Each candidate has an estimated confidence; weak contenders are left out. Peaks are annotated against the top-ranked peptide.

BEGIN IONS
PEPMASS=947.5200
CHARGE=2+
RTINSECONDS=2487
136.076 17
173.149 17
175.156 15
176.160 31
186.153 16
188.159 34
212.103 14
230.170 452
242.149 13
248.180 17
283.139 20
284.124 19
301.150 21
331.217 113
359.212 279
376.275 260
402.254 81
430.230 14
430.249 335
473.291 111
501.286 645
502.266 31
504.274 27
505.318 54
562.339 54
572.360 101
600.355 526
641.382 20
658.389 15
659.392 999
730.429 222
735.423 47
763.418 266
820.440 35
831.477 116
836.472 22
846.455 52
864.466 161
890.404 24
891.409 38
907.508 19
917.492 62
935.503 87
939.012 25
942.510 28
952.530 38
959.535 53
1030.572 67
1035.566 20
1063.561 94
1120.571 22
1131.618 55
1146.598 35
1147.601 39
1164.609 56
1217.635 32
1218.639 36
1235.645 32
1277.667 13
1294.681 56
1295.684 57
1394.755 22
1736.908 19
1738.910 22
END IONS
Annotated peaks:
mz,ion
376.275,y(1)
505.318,y(2)
562.339,y(3)
659.392,y(4)
730.429,y(5)
831.477,y(6)
959.535,y(7)
1030.572,y(8)
1131.618,y(9)
1294.681,y(10)
359.212,b(1)
430.249,b(2)
501.286,b(3)
600.355,b(4)
763.418,b(5)
864.466,b(6)
935.503,b(7)
1063.561,b(8)
1164.609,b(9)
1235.645,b(10)
641.382,y(4)-H2O
942.510,y(7)-NH3
1277.667,y(10)-NH3
846.455,b(6)-H2O
917.492,b(7)-H2O
1146.598,b(9)-H2O
1217.635,b(10)-H2O
331.217,a(1)
402.254,a(2)
473.291,a(3)
572.360,a(4)
735.423,a(5)
836.472,a(6)
907.508,a(7)
1035.566,a(8)
939.012,precursor-NH3 2+
242.149,AAV internal
283.139,TAQ-H2O internal
284.124,PGE internal
301.150,TAQ internal
136.076,imm Y
230.170,whole tag
1147.601,b(9)-H2O isotope
1218.639,b(10)-H2O isotope
1295.684,y(10) isotope
Peptide: (tmt)-EAAVYTAQTAPGEK(tmt)
Probability correct: 99%
Mods: a TMT 6/10/11-plex tag on the N-terminus and a TMT 6/10/11-plex tag on K14 | Theoretical neutral mass: 1893.0249 Da | Explained intensity: 93% | Bond coverage: 13 of 13 | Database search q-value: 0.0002 | Order not shown by the fragments: none

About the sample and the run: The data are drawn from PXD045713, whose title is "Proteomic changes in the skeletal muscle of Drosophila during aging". Sample from Drosophila melanogaster. Recorded for this sample: run type: fraction series; strain: w1118; material: thorax (skeletal muscle), male; mixed conditions: age 1 week and 8 weeks; fraction: 8. Digest: trypsin. Mass spectrometer: Orbitrap Fusion. Fragmentation method: HCD.